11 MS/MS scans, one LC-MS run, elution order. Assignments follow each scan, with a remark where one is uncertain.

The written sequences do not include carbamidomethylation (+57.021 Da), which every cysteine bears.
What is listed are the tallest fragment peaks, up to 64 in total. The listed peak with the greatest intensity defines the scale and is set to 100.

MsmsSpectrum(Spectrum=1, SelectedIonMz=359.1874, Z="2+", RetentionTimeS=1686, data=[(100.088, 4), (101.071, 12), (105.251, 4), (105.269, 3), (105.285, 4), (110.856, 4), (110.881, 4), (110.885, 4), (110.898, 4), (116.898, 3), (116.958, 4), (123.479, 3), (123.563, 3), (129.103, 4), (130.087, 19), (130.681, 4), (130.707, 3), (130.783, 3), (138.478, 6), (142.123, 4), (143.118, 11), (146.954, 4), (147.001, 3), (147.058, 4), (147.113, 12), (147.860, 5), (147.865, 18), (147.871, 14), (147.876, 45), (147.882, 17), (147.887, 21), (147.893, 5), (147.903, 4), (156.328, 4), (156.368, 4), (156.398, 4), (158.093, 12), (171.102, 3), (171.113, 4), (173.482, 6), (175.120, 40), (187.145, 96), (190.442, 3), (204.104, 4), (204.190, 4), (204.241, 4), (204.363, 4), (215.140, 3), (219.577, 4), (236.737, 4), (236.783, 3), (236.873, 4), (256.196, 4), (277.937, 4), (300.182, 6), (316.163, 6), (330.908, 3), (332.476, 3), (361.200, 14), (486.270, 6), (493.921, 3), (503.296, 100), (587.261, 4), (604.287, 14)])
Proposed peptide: unknown
Observed mass: 716.360 Da

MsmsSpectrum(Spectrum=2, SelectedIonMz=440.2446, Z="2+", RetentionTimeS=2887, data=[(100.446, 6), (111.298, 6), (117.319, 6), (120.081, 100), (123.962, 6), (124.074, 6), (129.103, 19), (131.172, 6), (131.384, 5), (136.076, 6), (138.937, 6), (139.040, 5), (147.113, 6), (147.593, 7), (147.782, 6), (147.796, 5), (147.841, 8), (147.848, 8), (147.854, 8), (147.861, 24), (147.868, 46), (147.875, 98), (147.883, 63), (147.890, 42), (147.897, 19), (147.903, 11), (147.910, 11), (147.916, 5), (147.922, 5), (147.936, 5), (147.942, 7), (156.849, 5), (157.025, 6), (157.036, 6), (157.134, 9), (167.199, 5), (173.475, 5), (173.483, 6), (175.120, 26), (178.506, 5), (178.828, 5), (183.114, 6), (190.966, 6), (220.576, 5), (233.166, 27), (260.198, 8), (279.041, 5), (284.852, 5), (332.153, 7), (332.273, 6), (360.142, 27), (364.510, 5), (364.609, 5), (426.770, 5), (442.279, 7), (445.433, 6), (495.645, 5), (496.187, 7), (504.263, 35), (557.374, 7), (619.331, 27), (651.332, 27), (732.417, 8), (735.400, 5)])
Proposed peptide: FLTEELK (tentative, 60%); something else (tentative, 40%)
Observed mass: 878.475 Da
What each peak is: y1 = 147.113; y2 = 260.198; y5 = 619.331; y6 = 732.417; y1-H2O = 129.103; a2 = 233.166; imm F = 120.081

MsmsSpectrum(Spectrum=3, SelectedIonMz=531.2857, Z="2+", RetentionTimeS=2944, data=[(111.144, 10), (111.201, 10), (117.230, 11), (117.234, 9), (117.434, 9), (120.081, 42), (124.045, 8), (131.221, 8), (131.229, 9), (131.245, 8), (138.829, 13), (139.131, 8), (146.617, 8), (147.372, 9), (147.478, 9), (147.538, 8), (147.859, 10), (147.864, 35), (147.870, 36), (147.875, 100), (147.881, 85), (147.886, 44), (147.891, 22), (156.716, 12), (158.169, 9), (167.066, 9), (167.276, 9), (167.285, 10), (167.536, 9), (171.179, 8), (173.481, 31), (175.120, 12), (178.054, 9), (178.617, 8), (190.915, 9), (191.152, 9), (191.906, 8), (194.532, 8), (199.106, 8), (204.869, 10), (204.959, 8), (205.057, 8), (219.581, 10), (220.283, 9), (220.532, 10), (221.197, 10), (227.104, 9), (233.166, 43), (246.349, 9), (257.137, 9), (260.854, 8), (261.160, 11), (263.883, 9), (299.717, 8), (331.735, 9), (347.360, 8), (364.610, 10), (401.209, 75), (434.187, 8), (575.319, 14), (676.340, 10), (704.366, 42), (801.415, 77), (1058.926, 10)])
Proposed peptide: FLPEDIATR (tentative, 60%); something else (tentative, 40%)
Observed mass: 1060.557 Da
What each peak is: y1 = 175.120; y5 = 575.319; y6 = 704.366; y7 = 801.415; y7++ = 401.209; b2 = 261.160; a2 = 233.166; imm F = 120.081

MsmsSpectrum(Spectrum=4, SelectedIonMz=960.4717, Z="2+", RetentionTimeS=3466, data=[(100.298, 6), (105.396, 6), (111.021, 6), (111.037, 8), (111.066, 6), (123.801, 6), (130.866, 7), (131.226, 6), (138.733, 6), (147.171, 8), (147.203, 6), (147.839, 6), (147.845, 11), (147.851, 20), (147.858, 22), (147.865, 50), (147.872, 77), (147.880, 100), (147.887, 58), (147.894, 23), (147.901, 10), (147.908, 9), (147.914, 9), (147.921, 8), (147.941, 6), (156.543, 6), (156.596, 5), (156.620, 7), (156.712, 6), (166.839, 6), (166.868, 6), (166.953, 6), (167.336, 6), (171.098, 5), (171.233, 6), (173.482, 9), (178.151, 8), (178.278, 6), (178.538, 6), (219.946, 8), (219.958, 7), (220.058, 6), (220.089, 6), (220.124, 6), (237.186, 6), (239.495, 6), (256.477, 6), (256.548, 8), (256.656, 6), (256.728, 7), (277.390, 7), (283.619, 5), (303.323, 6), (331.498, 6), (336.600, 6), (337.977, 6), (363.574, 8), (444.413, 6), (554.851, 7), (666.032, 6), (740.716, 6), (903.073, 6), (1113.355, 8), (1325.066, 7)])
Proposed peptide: not identified
Observed mass: 1918.929 Da

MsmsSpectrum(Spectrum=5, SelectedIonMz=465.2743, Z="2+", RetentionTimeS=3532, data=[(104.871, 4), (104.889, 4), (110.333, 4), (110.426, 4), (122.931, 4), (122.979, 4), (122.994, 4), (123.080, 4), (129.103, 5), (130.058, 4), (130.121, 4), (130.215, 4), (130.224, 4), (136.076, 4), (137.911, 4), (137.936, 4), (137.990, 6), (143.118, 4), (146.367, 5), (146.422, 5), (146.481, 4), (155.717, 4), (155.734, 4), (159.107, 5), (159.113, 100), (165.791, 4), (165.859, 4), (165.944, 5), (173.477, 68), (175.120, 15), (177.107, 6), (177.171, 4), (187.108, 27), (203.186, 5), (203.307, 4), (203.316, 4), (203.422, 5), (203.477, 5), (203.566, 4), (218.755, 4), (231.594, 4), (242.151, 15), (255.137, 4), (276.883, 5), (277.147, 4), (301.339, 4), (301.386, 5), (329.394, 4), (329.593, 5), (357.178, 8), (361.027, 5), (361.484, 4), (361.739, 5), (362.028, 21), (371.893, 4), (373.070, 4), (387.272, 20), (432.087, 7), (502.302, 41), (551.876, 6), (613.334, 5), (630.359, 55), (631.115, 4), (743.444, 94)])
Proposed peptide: SVLQDIVR (good, 90%)
Calculated monoisotopic mass: 928.5342 Da
Share of listed intensity explained: 54%
From protein: Methyl-accepting chemotaxis protein (DVU_0170, Q72FP3)
Position in protein: 594-601
Observed mass: 928.534 Da
Stretches of unproven order: S1-V2, I6-V7
What each peak is: y1 = 175.120; y3 = 387.272; y4 = 502.302; y5 = 630.359; y6 = 743.444; b2 = 187.108; y5-NH3 = 613.334; a2 = 159.113; LQ internal = 242.151; LQD internal = 357.178

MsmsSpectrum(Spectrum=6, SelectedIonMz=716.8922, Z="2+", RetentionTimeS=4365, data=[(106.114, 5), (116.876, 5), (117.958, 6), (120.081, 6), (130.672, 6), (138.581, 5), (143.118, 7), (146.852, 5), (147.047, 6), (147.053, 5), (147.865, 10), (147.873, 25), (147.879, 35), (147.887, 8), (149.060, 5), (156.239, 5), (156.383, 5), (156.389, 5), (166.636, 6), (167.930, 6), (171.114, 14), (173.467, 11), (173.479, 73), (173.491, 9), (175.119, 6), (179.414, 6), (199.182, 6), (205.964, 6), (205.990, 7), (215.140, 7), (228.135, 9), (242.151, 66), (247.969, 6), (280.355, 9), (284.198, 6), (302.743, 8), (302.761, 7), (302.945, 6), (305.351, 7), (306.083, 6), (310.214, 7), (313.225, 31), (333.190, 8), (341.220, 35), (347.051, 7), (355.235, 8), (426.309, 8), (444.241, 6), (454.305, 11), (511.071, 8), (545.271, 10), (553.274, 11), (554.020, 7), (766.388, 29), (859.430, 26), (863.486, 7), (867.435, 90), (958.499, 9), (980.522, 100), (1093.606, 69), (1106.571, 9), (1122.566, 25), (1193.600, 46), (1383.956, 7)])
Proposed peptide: ITLFVNSLPDTGR (fair, 80%); something else (speculative, 20%)
Observed mass: 1431.770 Da
What each peak is: y1 = 175.119; y3 = 333.190; y5 = 545.271; y8 = 859.430; y9 = 958.499; b2 = 215.140; b3-H2O = 310.214; imm F = 120.081
Another precursor seems to contribute: IGAVLLTVNTNYR/2 at m/z 717.41, with b2 = 171.114; b3 = 242.151; b4 = 341.220; b5 = 454.305; y4 = 553.274; y6 = 766.388; y7 = 867.435; y8 = 980.522; y9 = 1093.606

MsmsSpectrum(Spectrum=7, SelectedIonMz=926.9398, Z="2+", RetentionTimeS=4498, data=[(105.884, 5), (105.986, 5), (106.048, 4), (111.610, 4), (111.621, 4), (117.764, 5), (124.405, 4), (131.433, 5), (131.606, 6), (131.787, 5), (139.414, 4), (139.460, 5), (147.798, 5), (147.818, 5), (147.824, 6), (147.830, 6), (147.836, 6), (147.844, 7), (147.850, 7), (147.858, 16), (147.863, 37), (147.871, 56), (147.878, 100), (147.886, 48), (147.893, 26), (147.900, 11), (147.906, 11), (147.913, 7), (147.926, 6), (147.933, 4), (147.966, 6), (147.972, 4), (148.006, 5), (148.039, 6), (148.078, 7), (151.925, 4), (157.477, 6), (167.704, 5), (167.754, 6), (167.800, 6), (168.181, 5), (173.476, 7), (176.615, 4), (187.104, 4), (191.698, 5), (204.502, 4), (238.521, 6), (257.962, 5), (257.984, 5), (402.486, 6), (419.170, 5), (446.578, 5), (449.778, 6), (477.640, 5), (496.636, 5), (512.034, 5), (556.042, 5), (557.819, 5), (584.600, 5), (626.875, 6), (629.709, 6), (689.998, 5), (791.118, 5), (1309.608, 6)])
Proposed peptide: FVRFQLGEDAAAEEAAE (tentative, 60%); something else (tentative, 40%)
Observed mass: 1851.865 Da
What each peak is: y4 = 419.170

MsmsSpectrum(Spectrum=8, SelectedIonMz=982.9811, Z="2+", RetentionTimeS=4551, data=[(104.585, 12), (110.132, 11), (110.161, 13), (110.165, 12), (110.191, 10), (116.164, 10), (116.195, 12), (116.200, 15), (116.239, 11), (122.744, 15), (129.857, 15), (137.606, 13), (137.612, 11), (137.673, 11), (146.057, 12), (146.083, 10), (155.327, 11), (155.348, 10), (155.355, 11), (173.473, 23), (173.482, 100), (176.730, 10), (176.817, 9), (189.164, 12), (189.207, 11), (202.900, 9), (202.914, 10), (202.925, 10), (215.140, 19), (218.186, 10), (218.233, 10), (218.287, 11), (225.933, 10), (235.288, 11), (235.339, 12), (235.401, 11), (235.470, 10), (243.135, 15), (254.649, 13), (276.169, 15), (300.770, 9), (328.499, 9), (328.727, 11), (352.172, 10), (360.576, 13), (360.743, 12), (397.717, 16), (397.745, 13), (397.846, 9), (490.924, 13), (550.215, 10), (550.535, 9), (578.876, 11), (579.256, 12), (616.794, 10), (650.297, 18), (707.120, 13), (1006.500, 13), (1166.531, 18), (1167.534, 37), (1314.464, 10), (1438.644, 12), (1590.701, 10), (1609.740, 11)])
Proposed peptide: not identified
Observed mass: 1963.948 Da

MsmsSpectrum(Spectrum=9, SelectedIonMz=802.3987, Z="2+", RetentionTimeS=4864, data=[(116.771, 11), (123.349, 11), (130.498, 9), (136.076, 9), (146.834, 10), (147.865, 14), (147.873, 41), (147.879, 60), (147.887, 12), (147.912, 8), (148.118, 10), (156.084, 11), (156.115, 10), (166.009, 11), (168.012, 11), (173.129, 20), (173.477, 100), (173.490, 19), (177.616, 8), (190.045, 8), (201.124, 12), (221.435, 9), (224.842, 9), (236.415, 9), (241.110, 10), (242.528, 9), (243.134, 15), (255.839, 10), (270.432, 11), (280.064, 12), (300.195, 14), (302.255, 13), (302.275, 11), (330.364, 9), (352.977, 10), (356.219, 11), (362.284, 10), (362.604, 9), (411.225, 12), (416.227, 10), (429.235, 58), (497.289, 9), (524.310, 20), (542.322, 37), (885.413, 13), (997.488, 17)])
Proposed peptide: not identified
Observed mass: 1602.783 Da

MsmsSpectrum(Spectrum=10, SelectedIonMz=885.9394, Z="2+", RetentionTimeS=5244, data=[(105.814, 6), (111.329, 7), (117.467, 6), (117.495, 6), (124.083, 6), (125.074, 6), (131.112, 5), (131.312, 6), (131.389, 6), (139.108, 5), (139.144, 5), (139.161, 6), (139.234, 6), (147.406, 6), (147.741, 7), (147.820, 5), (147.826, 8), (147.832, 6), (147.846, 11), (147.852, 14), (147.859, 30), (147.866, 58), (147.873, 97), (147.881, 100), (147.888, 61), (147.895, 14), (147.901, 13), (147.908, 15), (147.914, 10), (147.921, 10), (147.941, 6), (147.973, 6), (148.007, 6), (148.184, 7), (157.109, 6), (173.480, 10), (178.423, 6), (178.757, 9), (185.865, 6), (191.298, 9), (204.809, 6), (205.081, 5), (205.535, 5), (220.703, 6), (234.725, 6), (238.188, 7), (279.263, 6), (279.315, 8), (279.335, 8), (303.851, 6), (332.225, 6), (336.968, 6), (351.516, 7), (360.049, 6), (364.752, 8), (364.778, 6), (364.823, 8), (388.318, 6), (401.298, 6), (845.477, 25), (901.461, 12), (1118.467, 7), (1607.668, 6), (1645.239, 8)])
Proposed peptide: no confident match
Observed mass: 1769.864 Da

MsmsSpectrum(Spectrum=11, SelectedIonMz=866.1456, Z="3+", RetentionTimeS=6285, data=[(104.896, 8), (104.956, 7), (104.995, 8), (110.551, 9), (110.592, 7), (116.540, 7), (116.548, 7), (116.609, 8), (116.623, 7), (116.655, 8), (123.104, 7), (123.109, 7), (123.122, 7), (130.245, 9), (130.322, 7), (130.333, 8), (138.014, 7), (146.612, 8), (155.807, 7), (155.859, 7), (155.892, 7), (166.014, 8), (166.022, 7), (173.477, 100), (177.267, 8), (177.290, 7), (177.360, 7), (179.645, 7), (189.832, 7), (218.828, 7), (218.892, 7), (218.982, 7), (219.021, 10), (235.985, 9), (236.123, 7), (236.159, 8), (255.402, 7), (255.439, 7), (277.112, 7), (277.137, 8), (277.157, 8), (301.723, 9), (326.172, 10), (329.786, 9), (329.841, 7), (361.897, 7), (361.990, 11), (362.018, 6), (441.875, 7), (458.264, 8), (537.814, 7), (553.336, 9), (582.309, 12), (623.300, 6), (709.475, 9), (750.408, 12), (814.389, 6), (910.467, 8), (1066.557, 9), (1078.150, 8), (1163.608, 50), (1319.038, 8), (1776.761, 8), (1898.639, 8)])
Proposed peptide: TLTALAPDLPVEVIPGVTSYQAAAAK (tentative, 60%); something else (tentative, 40%)
Observed mass: 2595.415 Da
What each peak is: y9 = 910.467; y11 = 1066.557; y12 = 1163.608; y12++ = 582.309; b6-H2O = 553.336

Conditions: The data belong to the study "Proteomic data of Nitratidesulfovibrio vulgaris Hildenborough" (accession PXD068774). Species: Nitratidesulfovibrio vulgaris str. Hildenborough. Conditions of this sample: strain: Hildenborough DSM 644; material: whole cell pellet; treatment: no sulfamethoxazole; dose: 0 µM; medium: hydrogen, acetate, sulfate; time: day 31, late stationary phase; extract: tryptic digest of crude extract. The proteins underwent trypsin digestion. The instrument was Orbitrap Fusion, and the fragmentation method was HCD.